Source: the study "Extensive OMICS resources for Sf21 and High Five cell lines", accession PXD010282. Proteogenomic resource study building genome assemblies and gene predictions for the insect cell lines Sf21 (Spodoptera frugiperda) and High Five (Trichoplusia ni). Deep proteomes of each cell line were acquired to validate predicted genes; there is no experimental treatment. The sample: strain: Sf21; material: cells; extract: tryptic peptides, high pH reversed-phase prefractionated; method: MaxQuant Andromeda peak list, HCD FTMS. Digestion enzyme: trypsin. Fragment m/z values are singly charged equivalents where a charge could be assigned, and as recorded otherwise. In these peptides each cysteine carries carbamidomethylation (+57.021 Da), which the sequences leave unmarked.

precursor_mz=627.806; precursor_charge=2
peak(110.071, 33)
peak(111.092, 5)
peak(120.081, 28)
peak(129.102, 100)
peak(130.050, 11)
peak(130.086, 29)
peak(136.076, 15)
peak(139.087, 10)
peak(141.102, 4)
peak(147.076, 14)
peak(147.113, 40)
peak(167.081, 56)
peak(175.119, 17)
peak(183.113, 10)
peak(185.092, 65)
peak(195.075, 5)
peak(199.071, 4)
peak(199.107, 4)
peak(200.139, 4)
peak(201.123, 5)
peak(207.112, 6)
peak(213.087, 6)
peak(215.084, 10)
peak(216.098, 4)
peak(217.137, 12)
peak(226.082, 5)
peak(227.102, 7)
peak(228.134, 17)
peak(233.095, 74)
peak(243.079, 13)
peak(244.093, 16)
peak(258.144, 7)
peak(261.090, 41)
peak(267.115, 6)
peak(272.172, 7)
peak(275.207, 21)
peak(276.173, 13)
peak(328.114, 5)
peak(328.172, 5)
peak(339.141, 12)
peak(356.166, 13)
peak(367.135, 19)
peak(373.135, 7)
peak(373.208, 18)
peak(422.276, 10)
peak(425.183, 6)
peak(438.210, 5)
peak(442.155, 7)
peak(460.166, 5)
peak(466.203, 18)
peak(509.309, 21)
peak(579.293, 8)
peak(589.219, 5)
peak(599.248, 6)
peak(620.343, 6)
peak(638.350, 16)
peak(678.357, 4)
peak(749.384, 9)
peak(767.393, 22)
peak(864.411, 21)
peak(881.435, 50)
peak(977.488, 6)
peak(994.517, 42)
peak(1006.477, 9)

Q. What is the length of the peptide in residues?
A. The peptide is 10 residues long.

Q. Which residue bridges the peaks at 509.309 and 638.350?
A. Subtraction gives 129.041, which matches the residue mass of glutamate (E) (129.043).

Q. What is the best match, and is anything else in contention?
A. EMLNEESFKK - 0.99

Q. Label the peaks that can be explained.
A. 120.081 (Imm-F); 129.102 (y1-18); 130.086 (y1-17); 147.113 (y1); 200.139 (internal LN-28); 216.098 (internal NE-28); 226.082 (internal NE-18); 228.134 (internal LN); 233.095 (a2); 243.079 (b2-18); 244.093 (internal NE); 261.090 (b2); 275.207 (y2); 356.166 (b3-18); 373.135 (internal NEE); 422.276 (y3); 460.166 (internal NEES); 509.309 (y4); 599.248 (b5-18); 620.343 (y5-18); 638.350 (y5); 749.384 (y6-18); 767.393 (y6); 864.411 (y7-17); 881.435 (y7); 977.488 (y8-17); 994.517 (y8)

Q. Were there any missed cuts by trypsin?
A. The missed-cleavage count is 1, with no cut after K9.